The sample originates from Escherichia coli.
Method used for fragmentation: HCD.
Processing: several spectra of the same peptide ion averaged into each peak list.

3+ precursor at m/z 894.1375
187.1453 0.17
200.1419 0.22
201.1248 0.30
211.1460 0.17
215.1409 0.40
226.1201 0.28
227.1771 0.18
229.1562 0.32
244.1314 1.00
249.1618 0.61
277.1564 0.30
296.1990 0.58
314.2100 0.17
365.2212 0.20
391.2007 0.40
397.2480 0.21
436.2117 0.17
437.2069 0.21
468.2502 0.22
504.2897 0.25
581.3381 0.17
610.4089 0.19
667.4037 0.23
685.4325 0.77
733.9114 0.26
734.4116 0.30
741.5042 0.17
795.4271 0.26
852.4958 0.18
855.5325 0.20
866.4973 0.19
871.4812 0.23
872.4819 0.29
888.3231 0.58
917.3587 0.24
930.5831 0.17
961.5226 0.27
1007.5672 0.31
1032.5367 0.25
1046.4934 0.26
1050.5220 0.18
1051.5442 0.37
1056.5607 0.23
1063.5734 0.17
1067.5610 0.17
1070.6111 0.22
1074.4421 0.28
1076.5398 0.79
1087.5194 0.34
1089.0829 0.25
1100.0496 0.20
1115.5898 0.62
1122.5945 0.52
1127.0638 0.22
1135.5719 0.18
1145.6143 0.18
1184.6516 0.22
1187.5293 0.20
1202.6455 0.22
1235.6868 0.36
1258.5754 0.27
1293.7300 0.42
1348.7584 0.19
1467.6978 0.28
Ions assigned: [(1051.5442, "y9"), (1122.5945, "y10 +A"), (1235.6868, "y11 +L"), (1348.7584, "y12 +L"), (1032.5367, "y18(2+)"), (1089.0829, "y19(2+) +L"), (1145.6143, "y20(2+) +L"), (1202.6455, "y21(2+) +N"), (277.1564, "b2 +YL"), (391.2007, "b3 +N"), (504.2897, "b4 +L"), (249.1618, "a2")]
Leading candidate: YLNLLDYSHNVLLASDVEQFAKK
Posterior probability: 90%
PTMs: none; Chemical formula: C123H190N30O37